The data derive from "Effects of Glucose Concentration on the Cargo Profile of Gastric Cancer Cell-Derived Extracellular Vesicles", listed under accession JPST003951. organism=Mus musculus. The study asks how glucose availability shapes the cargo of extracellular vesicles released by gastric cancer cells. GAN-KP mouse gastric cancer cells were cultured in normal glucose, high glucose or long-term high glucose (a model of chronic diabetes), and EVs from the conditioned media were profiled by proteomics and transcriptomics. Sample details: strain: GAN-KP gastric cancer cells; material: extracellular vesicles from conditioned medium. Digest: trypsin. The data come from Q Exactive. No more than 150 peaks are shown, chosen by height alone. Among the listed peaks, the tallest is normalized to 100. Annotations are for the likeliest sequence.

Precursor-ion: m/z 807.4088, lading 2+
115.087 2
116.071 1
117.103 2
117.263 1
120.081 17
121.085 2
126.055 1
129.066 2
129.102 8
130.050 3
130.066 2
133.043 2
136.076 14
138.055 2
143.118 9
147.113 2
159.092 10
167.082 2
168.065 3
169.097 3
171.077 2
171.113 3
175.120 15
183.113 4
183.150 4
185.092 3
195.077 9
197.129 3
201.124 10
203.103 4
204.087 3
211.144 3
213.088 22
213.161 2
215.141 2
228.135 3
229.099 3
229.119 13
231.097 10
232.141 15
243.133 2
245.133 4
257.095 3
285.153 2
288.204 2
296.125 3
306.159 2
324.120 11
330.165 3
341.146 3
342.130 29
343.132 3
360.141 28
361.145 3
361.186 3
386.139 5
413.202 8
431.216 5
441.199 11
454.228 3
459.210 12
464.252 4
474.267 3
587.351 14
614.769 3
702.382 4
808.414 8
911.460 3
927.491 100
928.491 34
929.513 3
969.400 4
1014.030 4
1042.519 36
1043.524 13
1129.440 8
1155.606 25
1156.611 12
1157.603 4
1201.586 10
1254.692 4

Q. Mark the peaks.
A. y1 = 175.120; int EV-CO = 201.124; a2 = 203.103; b2-H2O = 213.088; int VI = 213.161; int LE-CO = 215.141; int EV = 229.119; b2 = 231.097; y2 = 232.141; int LE = 243.133; int TEV = 330.165; int DPQ = 341.146; b3-H2O = 342.130; b3-H2O 13C = 343.132; b3 = 360.141; b3 13C = 361.145; y3 = 361.186; a4 = 431.216; b4-H2O = 441.199; int IDPQ = 454.228; b4 = 459.210; y8++ = 464.252; y4 = 474.267; y5 = 587.351; y6 = 702.382; y8 = 927.491; y8 13C = 928.491; y9 = 1042.519; y9 13C = 1043.524; y10 = 1155.606; y10 13C = 1156.611

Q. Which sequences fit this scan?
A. ETEVIDPQDLLEGR - 0.99